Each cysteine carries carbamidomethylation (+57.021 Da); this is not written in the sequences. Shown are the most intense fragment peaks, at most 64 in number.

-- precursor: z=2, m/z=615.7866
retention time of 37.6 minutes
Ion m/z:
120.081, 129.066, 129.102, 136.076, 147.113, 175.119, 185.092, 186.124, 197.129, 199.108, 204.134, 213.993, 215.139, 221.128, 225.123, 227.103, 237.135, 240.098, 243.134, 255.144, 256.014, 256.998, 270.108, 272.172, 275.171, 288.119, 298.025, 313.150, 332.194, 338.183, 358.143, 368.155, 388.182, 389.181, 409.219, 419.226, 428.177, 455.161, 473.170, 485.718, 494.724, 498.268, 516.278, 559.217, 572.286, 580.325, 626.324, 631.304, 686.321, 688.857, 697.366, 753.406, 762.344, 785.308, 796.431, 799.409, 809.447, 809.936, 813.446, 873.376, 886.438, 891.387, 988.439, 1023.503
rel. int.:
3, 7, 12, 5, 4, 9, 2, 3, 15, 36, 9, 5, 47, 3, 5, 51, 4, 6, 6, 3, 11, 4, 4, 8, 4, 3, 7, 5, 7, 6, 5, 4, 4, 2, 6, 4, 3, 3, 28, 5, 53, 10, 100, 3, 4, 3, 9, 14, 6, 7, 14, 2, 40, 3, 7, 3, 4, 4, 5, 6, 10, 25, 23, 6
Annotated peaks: 147.113 (y1 +K); 204.134 (y2 +G); 275.171 (y3 +A); 332.194 (y4 +G); 419.226 (y5 +S); 516.278 (y6 +P); 631.304 (y7 +D); 762.344 (y8 +M); 891.387 (y9 +E); 988.439 (y10 +P); 494.724 (y10 2+); 243.134 (b2 +EL); 129.102 (y1-H2O); 186.124 (y2-H2O); 498.268 (y6-H2O); 873.376 (y9-H2O); 485.718 (y10-H2O 2+); 225.123 (b2-H2O); 215.139 (a2); 129.066 (int. GA); 185.092 (int. PS); 199.108 (int. PE-CO); 227.103 (int. PE); 313.150 (int. PSGA); 358.143 (int. PEM); 473.170 (int. PEMD)
Call: ELPEMDPSGAGK 0.99
Calculated monoisotopic mass: 1229.5598 Da; Error: -0.9 ppm; Intensity explained: 71%; Cleavages seen: 10 of 11; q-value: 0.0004; Source protein: Phthioceranic/hydroxyphthioceranic acid synthase (pks2, P9WQE9); Organism: Mycobacterium tuberculosis; Measured neutral mass: 1229.559 Da; Residues whose order the peaks leave open: E1-L2

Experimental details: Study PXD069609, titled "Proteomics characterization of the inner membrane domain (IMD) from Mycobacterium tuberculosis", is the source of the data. Organism of origin: Mycobacterium tuberculosis TBR27. Sample conditions: material: inner membrane domain fraction; medium: Middlebrook 7H9 with OADC. Proteolysis: trypsin. The experiment used Q Exactive as its mass spectrometer.